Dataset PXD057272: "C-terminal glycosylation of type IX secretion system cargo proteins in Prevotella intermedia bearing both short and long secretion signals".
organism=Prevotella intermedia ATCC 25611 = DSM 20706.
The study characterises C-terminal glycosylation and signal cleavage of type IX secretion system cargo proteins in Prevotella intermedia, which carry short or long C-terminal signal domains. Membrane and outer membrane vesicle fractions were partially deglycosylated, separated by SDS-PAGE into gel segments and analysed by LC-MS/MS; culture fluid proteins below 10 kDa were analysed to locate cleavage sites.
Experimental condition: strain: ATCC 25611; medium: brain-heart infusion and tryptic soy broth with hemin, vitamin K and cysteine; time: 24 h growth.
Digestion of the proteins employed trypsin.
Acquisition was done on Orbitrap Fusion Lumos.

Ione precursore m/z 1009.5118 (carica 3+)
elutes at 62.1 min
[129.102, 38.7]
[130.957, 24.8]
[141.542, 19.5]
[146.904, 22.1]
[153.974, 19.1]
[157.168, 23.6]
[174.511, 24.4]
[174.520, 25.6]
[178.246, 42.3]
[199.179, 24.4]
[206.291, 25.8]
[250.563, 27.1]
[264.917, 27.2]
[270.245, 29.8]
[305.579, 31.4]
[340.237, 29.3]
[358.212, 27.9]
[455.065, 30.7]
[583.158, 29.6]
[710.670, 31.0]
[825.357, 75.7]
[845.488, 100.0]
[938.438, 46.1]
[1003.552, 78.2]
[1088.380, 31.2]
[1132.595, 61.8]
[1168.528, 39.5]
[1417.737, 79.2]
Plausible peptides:
1. YHYDFVITEIGGTIGDIESAPFLEAIR, probability 0.90
Mods: none | Mass error: +2.1 ppm | Share of listed intensity explained: 48% | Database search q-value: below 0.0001 | Protein: CTP synthase (pyrG, A0A2A6EDT4) | Protein positions: 135-161
Annotated peaks: 358.212 (int. PFL), 825.357 (b6), 845.488 (y7), 938.438 (b7), 1003.552 (y9), 1132.595 (y10), 1168.528 (b9), 1417.737 (y13)